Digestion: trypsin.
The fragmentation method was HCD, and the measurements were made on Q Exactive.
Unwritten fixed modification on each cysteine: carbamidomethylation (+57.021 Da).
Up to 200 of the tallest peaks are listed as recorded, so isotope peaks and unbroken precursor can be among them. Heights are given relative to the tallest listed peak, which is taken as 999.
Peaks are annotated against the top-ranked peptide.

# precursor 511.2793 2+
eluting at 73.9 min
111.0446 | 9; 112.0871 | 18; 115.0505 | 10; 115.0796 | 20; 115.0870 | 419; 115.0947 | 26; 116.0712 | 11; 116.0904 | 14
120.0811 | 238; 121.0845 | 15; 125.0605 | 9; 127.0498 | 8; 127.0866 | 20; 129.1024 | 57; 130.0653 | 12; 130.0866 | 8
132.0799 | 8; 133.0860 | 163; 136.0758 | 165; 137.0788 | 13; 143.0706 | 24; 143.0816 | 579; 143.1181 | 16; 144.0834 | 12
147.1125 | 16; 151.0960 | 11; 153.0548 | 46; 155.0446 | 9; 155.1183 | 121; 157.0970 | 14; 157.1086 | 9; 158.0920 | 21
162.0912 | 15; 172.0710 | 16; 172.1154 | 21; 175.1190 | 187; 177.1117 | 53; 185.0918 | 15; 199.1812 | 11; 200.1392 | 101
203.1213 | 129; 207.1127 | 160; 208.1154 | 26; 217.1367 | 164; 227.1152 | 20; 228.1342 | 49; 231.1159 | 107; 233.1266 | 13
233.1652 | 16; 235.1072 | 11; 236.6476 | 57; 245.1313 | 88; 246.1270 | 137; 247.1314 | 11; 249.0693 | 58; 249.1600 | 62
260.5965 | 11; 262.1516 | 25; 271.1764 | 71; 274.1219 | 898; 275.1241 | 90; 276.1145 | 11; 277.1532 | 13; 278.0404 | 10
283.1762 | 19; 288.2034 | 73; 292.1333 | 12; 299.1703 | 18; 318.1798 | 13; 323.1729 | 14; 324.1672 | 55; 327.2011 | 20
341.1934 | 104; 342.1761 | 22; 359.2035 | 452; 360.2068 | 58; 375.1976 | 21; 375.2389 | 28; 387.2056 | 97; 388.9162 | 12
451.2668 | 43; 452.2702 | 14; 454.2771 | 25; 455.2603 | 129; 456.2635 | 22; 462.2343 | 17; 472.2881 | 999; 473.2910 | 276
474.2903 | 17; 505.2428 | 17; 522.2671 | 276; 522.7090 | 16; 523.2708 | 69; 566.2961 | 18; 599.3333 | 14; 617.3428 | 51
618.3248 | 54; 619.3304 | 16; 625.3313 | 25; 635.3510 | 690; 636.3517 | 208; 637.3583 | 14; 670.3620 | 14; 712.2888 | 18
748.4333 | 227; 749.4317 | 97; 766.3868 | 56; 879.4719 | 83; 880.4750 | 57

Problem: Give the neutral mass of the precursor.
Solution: 1020.544 Da; that is (m/z − 1.00728) times 2.

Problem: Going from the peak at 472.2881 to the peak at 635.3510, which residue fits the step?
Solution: Spacing 163.0629 -> tyrosine (Y), residue mass 163.0633.

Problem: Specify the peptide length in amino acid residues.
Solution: Its length is 8 residues.

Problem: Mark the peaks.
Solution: 288.2034: y(2) +RI | 375.2389: y(3) +S | 472.2881: y(4) +P | 236.6476: y(4)++ | 635.3510: y(5) +Y | 318.1798: y(5)++ | 748.4333: y(6) +L | 879.4719: y(7) +M | 143.0816: b(1) +[+43.0058]-V | 274.1219: b(2) +M | 387.2056: b(3) +L | 271.1764: y(2)-NH3 | 454.2771: y(4)-H2O | 455.2603: y(4)-NH3 | 228.1342: y(4)-NH3++ | 617.3428: y(5)-H2O | 618.3248: y(5)-NH3 | 115.0870: a(1) | 246.1270: a(2) | 157.0970: internal PS-CO | 185.0918: internal PS | 217.1367: internal ML-CO | 245.1313: internal ML | 249.1600: internal LY-CO | 277.1532: internal LY | 341.1934: internal PSR | 112.0871: immonium R-NH3 | 136.0758: immonium Y | 116.0904: a(1) isotope | 137.0788: immonium Y isotope | 144.0834: b(1) isotope | 247.1314: a(2) isotope | 275.1241: b(2) isotope | 456.2635: y(4)-NH3 isotope | 473.2910: y(4) isotope | 474.2903: y(4) 2nd isotope | 619.3304: y(5)-NH3 isotope | 636.3517: y(5) isotope | 637.3583: y(5) 2nd isotope | 749.4317: y(6) isotope | 880.4750: y(7) isotope

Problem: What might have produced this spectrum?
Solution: [+43.0058]-VMLYPSRI, 0.90